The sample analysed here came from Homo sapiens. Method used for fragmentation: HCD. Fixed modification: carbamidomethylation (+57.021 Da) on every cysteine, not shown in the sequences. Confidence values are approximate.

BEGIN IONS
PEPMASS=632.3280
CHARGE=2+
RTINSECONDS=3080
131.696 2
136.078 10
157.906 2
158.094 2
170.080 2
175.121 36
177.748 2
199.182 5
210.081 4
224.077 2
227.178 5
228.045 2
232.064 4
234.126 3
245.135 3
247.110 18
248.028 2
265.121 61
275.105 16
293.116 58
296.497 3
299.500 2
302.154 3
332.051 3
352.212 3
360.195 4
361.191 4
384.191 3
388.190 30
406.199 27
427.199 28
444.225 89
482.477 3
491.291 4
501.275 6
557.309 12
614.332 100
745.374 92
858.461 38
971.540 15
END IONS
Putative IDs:
- EYLLMGIPGDR 99%
Elemental formula: C56H90N14O17S; Protein: UV excision repair protein RAD23 homolog B (RAD23B, P54727); Order not fixed by the main ion series: E1-Y2, P8-D10
Explained peaks: 175.12 [y1 +R] | 444.23 [y4 +PGD] | 557.31 [y5 +I] | 614.33 [y6 +G] | 745.37 [y7 +M] | 858.46 [y8 +L] | 971.54 [y9 +L] | 293.12 [b2 +EY] | 406.20 [b3 +L] | 158.09 [y1-NH3] | 427.20 [y4-NH3] | 275.11 [b2-H2O] | 388.19 [b3-H2O] | 501.28 [b4-H2O] | 265.12 [a2] | 199.18 [int LL-CO] | 227.18 [int LL] | 245.14 [int LM] | 302.15 [int LMG] | 136.08 [Y immonium]